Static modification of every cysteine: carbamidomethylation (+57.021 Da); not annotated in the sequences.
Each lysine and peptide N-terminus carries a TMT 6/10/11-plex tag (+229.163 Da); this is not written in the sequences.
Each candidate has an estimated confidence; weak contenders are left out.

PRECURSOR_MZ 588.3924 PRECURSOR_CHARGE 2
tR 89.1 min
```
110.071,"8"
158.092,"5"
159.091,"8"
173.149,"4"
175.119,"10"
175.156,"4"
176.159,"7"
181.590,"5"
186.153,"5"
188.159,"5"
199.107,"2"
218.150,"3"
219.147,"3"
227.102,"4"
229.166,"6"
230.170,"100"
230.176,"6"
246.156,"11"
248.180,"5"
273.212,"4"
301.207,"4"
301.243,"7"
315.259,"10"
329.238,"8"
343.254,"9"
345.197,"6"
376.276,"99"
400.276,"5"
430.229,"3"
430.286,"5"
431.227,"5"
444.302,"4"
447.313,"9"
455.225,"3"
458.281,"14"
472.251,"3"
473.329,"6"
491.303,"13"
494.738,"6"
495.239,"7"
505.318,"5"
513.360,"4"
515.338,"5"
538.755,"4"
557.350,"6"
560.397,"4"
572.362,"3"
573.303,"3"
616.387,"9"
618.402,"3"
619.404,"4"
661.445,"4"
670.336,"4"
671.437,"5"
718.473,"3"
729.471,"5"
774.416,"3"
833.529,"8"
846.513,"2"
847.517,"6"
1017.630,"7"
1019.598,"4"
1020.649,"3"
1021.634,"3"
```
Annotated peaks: 230.170 tag ion, 315.259 a(1)+, 343.254 b(1)+, 376.276 y(1)+, 430.286 y(2)-NH3+, 444.302 b(2)+, 447.313 y(2)+, 515.338 b(3)+, 560.397 y(3)+, 616.387 b(4)+, 661.445 y(4)+, 729.471 b(5)+, 833.529 y(6)+
Ranking:
- ITATIAK (99%)
PTMs: only the fixed ones
Formula: C48[13C]8H100N10[15N]2O14
Precursor mass error: +1.0 ppm
Matched intensity: 51%
Cleavages seen: 6 of 6
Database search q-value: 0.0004

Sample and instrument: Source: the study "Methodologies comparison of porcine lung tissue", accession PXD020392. Sample source (organism): Sus scrofa domesticus. Experimental condition: material: lung tissue; tmt mix: control and hydrogen sulfide inhalation lung samples; fraction: fraction 4. Proteolytic enzyme: trypsin. The mass spectrometer used was Orbitrap Fusion Lumos, with HCD as the fragmentation method.